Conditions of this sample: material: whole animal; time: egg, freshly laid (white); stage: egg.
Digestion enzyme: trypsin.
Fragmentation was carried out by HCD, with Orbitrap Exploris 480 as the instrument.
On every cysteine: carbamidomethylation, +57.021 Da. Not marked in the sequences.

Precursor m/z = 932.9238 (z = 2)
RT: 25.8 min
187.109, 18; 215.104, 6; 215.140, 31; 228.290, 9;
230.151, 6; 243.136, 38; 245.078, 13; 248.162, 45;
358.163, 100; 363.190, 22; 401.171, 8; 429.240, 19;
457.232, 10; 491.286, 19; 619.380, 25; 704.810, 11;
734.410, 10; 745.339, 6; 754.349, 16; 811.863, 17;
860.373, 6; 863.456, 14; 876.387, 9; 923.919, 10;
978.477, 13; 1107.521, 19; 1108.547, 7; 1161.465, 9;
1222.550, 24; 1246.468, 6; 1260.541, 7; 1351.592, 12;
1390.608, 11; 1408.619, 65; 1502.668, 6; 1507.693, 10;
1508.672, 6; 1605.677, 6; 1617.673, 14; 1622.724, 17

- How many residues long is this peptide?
  16 residues long.

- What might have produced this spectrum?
  IEDVGEDEDEDKKDTK [very strong, 99%]

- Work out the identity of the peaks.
  248.16 is y2 +TK; 363.19 is y3 +D; 491.29 is y4 +K; 619.38 is y5 +K; 734.41 is y6 +D; 863.46 is y7 +E; 978.48 is y8 +D; 1107.52 is y9 +E; 1222.55 is y10 +D; 1351.59 is y11 +E; 1408.62 is y12 +G; 704.81 is y12^2; 1507.69 is y13 +V; 754.35 is y13^2; 1622.72 is y14 +D; 811.86 is y14^2; 876.39 is y15^2 +E; 243.14 is b2 +IE; 358.16 is b3 +D; 457.23 is b4 +V; 1246.47 is b11; 1502.67 is b13 +KK; 1617.67 is b14 +D; 230.15 is y2-H2O; 1390.61 is y12-H2O; 745.34 is y13-H2O^2; 1605.68 is y14-NH3; 215.14 is a2; 429.24 is a4; 923.92 is parent-H2O^2; 187.11 is int. DV-CO; 215.10 is int. DV; 245.08 is int. ED; 401.17 is int. EDVG

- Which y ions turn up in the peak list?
  y2, y3, y4, y5, y6, y7, y8, y9, y10, y11, y12, y13, y14 and y15.